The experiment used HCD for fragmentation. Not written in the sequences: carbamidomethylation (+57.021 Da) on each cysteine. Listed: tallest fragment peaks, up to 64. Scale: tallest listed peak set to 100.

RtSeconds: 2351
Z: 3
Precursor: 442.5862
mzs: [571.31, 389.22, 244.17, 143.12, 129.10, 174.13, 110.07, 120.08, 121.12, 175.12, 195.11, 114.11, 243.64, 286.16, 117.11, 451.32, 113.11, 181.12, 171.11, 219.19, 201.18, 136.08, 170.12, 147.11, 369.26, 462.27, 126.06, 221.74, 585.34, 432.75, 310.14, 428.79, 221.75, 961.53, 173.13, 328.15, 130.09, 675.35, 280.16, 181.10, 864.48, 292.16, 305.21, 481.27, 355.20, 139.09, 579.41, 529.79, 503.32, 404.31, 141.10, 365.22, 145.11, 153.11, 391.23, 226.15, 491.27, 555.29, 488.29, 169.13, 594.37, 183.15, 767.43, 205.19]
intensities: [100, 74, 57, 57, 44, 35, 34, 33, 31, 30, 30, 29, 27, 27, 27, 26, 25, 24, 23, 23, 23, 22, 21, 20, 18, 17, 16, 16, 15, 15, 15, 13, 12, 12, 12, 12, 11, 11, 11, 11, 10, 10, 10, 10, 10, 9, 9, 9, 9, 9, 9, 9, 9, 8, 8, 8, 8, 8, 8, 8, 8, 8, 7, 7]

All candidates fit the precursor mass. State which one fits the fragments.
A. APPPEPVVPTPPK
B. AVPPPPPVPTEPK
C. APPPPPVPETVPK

B - AVPPPPPVPTEPK. Matched b and y ions by option: 3 for A, 13 for B and 2 for C.

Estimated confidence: confident, 99%
Marked peaks: y5 = 571.31, int PPPP = 389.22, y2 = 244.17, a2 = 143.12, y1-H2O = 129.10, y5 2+ = 286.16, b2 = 171.11, y1 = 147.11, b5 = 462.27, int PPPPPV = 585.34, y8 2+ = 432.75, int PTE-H2O = 310.14, y9 = 961.53, int PTE = 328.15, y1-NH3 = 130.09, y8 = 864.48, int PPP = 292.16, y9 2+ = 481.27, y3-H2O = 355.20, y10 2+ = 529.79, b4 = 365.22, int VPPP = 391.23, y2-H2O = 226.15, int PPPPV = 488.29, y7 = 767.43